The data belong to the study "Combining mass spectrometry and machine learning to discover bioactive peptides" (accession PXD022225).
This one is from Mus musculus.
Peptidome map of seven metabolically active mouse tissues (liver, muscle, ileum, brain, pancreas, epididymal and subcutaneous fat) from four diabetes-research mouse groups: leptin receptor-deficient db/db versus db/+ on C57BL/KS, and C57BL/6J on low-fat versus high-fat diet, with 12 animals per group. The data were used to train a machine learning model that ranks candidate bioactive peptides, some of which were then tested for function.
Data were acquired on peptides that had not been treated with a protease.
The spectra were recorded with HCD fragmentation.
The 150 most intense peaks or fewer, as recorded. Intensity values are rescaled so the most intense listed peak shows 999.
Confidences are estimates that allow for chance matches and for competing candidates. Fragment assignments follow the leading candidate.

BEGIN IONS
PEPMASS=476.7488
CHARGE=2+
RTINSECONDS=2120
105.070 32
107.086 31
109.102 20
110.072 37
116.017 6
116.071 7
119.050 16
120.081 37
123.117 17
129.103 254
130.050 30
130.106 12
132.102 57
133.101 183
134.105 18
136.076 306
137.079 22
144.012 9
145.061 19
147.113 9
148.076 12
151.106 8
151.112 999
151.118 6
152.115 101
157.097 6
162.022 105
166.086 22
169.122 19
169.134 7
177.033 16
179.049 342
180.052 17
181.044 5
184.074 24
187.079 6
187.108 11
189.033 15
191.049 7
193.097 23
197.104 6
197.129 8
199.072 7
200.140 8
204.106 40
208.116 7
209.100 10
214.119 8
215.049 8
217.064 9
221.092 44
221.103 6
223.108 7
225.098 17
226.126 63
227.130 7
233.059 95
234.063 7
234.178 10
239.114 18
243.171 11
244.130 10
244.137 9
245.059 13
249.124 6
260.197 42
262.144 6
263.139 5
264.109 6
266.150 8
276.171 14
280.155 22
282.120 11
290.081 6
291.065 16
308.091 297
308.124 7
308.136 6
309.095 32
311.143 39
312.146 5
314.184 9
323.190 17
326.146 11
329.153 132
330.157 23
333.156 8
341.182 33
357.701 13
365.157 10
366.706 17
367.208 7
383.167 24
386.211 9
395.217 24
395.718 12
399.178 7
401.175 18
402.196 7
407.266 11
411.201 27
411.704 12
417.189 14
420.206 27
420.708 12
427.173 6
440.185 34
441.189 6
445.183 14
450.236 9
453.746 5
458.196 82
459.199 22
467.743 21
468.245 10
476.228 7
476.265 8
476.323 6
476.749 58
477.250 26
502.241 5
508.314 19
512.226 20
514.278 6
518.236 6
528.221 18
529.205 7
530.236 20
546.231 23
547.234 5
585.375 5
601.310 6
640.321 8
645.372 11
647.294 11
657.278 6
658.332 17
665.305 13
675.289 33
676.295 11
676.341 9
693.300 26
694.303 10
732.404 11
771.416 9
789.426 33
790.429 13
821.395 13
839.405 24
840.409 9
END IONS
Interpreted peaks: 132.102 y1+ +L, 260.197 y2+ +K, 407.266 y3+ +F, 508.314 y4+ +T, 645.372 y5+ +H, 323.190 y5++, 732.404 y6+ +S, 366.706 y6++, 789.426 y7+ +G, 395.217 y7++, 221.092 b2+ +YG, 308.124 b3+ +S, 445.183 b4+ +H, 546.231 b5+ +T, 693.300 b6+ +F, 821.395 b7+ +K, 411.201 b7++, 243.171 y2-NH3+, 314.184 y5-H2O++, 357.701 y6-H2O++, 771.416 y7-H2O+, 386.211 y7-H2O++, 427.173 b4-H2O+, 528.221 b5-H2O+, 675.289 b6-H2O+, 402.196 b7-H2O++, 193.097 a2+, 417.189 a4+, 518.236 a5+, 665.305 a6+, 467.743 prec-H2O++, 476.749 prec++, 264.109 int(GSH-H2O), 282.120 int(GSH), 308.136 int(SHT-H2O), 326.146 int(SHT), 383.167 int(GSHT), 514.278 int(HTFK), 110.072 imm(H), 120.081 imm(F), 136.076 imm(Y), 137.079 imm(Y) isotope, 367.208 y6++ isotope, 395.718 y7++ isotope, 411.704 b7++ isotope, 468.245 prec-H2O++ isotope, 477.250 prec++ isotope, 547.234 b5+ isotope, 676.295 b6-H2O+ isotope, 694.303 b6+ isotope, 790.429 y7+ isotope
Possible peptides:
#1 YGSHTFKL (near certain)
Molecular formula: C45H65N11O12
Precursor mass error: +1.7 ppm
Share of listed intensity explained: 24%
Bond coverage: 7 of 7
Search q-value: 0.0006
Residues the ladder does not order: none